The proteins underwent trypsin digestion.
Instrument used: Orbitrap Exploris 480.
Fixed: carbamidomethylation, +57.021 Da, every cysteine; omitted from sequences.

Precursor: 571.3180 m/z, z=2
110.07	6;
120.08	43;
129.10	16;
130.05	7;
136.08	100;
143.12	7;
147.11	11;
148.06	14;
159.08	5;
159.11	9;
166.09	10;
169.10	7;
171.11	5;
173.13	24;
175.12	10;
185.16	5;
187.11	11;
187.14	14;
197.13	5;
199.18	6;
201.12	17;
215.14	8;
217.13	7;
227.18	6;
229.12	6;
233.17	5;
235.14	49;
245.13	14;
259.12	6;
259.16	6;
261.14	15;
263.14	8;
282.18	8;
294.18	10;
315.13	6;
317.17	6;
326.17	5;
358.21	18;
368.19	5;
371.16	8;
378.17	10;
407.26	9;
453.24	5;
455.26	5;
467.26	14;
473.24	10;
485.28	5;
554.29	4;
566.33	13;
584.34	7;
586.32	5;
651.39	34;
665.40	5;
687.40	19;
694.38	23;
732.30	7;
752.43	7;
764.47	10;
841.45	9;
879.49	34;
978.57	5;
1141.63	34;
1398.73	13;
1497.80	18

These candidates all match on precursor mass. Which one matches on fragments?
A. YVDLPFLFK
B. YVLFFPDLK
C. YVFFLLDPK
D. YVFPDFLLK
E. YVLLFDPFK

A fits best. In terms of matched b and y ions, the counts are 9 for A, 4 for B, 4 for C, 4 for D and 5 for E.

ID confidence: 99%
Fragment ions: immonium Y = 136.08, a2 = 235.14, immonium F = 120.08, y7 = 879.49, parent = 1141.63, y5 = 651.39, internal LPF = 358.21, internal DL-CO = 201.12, y1-H2O = 129.10, b2-H2O = 245.13, y1 = 147.11, b3 = 378.17, y6 = 764.47, y2 = 294.18, b4-H2O = 473.24, y3 = 407.26, b2 = 263.14, internal DL = 229.12, internal DLP = 326.17, y8 = 978.57